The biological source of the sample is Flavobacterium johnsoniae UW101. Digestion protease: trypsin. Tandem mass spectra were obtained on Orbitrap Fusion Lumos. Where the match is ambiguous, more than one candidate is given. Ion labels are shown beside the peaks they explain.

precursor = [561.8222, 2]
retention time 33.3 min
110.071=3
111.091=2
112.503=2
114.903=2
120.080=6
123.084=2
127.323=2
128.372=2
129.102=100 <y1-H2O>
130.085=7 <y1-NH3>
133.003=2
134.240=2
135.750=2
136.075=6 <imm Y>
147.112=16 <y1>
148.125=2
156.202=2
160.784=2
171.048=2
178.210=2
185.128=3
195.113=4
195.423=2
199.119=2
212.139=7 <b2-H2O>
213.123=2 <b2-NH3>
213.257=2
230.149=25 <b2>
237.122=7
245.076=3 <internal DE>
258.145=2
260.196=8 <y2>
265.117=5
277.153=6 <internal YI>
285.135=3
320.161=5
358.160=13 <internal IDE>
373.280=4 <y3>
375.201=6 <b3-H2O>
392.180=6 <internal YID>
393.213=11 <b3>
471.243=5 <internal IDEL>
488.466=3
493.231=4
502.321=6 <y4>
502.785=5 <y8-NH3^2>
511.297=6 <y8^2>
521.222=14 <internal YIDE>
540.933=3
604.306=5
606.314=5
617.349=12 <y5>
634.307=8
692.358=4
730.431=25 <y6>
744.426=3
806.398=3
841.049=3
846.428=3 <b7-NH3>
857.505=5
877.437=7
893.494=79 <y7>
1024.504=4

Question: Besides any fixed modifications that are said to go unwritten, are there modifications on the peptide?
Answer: No, nothing to report.

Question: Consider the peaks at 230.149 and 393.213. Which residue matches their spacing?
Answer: The step is 163.064; tyrosine (Y) has residue mass 163.063 and matches it.

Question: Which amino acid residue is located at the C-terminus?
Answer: K (lysine).

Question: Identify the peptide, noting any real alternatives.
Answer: TKYIDELLK
Match confidence: 99%

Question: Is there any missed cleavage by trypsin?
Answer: n = 1; after K2.

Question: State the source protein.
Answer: S-adenosyl-L-methionine-dependent methyltransferase (Fjoh_1821, A5FIW1), residues 78 to 86.

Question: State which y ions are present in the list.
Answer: y1, y2, y3, y4, y5, y6, y7 and y8.

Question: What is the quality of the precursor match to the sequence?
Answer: Calc. m/z 561.8239, error -3.0 ppm.